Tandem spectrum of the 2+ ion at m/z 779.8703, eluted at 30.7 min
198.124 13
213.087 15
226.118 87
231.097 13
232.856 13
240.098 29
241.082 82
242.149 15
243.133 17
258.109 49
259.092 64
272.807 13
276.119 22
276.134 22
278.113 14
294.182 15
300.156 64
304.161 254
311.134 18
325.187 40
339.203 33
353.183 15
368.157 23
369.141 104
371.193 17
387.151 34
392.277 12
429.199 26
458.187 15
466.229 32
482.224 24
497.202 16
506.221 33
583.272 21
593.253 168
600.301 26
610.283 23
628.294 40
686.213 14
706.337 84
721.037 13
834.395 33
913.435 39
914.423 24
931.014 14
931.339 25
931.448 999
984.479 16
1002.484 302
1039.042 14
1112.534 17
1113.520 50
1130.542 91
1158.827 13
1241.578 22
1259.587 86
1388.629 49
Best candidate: GIEEQAPQISSDER
Estimated probability: 99%
Mods: none | Chemical formula: C63H103N19O27 | Calculated mass: 1557.7271 Da | Share of listed intensity explained: 89% | Backbone bonds with an ion: 10 of 13 | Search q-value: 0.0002 | Residues the ladder does not order: G1-I2, S11-D12, E13-R14
What each peak is:
198.124: PQ-CO internal
226.118: PQ internal
231.097: EE-CO internal
240.098: EQ-H2O internal
241.082: EE-H2O internal
242.149: QI internal
243.133: IE internal
258.109: EQ internal
259.092: EE internal
300.156: b3
304.161: y2
339.203: PQI internal
369.141: EEQ-H2O internal
387.151: EEQ internal
429.199: b4
458.187: EEQA internal
466.229: y8(2+)
506.221: y4
593.253: y5
600.301: a6
610.283: b6-H2O
628.294: b6
706.337: y6
834.395: y7
913.435: y8-H2O
914.423: y8-NH3
931.448: y8
984.479: y9-H2O
1002.484: y9
1112.534: y10-H2O
1113.520: y10-NH3
1130.542: y10
1241.578: y11-H2O
1259.587: y11
1388.629: y12

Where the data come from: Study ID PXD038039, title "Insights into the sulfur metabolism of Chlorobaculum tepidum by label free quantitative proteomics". Sampled organism(s): Chlorobaculum tepidum TLS. Label-free proteomics of the green sulfur bacterium Chlorobaculum tepidum at different metabolic states: sulfur production (10 h), start (20 h) and end (40 h) of sulfur consumption after incubation. Whole cell lysates and purified extracellular sulfur globules were analysed. Conditions of this sample: material: extracellular sulfur globules; time: 20 hours post incubation. Digestion: trypsin. Acquired with HCD fragmentation.